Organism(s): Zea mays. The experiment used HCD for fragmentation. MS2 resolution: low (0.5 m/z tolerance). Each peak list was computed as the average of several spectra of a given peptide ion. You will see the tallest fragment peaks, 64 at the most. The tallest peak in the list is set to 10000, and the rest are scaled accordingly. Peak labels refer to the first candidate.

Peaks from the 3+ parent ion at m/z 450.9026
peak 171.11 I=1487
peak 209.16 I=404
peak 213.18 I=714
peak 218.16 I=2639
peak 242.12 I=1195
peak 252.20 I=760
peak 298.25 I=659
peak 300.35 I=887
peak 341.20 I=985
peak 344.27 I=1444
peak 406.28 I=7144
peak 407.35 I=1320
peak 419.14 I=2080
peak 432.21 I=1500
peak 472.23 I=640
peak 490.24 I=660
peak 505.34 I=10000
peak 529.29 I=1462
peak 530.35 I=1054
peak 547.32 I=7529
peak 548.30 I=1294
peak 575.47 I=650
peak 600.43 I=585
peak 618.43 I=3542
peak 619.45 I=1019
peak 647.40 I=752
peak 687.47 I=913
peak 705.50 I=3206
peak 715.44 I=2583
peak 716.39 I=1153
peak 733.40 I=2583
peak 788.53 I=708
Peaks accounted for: y_2 = 218.16; y_4 = 406.28; y_5 = 505.34; y_6 = 618.43; y_7 = 705.50; b_4 = 432.21; b_5 = 547.32; b_7 = 733.40; y_6-H2O = 600.43; y_7-H2O = 687.47; y_7-H2O(2+) = 344.27; b_5-H2O = 529.29; y_4 M+1 = 407.35; b_5 M+1 = 548.30; y_6 M+1 = 619.45
Match: KN(deam)GMDVSIVTSAK
Est. probability: 0.99
Modified residues: deamidation on N2
Chemical formula: C56H99N15O21S
Calculated mass: 1349.6861 Da
Cleavages seen: 7 of 12
Order not fixed by the main ion series: K1-M4, T10-S11, A12-K13